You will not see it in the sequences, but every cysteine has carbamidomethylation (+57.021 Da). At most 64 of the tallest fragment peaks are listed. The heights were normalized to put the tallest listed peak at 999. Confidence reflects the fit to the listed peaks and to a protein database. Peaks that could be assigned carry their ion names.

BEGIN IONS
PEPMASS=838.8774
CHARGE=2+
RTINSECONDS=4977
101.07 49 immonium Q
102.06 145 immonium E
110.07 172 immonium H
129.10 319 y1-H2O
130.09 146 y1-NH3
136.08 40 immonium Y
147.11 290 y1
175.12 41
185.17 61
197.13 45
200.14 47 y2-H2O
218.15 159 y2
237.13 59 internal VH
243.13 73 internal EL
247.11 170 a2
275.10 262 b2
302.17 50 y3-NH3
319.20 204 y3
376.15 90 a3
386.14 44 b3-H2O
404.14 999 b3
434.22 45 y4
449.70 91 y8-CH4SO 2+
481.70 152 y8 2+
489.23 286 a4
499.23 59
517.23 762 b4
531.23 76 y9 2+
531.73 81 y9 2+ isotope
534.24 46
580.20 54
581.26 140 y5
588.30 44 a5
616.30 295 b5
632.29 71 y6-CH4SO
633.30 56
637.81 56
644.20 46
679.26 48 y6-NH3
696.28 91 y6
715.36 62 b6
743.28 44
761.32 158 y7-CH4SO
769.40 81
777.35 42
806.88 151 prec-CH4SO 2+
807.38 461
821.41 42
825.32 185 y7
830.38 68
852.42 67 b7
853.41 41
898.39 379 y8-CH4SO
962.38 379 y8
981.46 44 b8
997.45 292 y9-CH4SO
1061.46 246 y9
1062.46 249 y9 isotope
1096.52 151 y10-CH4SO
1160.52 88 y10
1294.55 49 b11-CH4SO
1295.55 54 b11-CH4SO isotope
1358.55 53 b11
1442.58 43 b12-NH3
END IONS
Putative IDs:
#1 [Gln->pyro-Glu]-QYELVVHEDM[Oxidation]DTAK	0.99
Elemental formula: C72H109N17O27S
Monoisotopic mass: 1675.7400 Da
Mass error: +0.2 ppm
Bond coverage: 12 of 13
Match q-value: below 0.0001
Protein: NADPH--cytochrome P450 reductase (Por, P37040)
Location: 244-257
Organism: Mus musculus
Residues the ladder does not order: Q1-Y2

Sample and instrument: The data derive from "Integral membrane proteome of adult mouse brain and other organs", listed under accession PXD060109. Species: Mus musculus. Conditions of this sample: genotype: wild type; material: intestine; extract: integral membrane fraction (carbonate-extracted); time: adult. The enzyme used for digestion was trypsin.